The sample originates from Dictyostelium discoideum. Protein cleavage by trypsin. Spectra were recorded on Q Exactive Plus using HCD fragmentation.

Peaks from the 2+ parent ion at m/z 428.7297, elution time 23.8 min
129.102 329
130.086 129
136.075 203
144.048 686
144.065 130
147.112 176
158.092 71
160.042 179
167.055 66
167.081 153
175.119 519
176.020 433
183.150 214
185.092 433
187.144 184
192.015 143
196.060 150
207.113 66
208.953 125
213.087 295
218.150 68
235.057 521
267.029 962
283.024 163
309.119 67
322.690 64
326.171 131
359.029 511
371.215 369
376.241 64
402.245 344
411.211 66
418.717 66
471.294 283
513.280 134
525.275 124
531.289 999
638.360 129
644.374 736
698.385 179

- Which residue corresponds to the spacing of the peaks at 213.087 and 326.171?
  Observed difference: 113.084. Matching residue: leucine or isoleucine (L/I). Residue mass: 113.084.

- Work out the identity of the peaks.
    158.092 y1-NH3
  175.119 y1
  185.092 a2
  213.087 b2
  322.690 y5++
  326.171 b3
  371.215 y6++
  402.245 y3
  513.280 y4-H2O
  531.289 y4
  644.374 y5

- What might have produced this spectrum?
  DPIENIR 98%

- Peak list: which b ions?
  b2 and b3.

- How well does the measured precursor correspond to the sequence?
  Expected m/z 428.7298; deviation -0.2 ppm.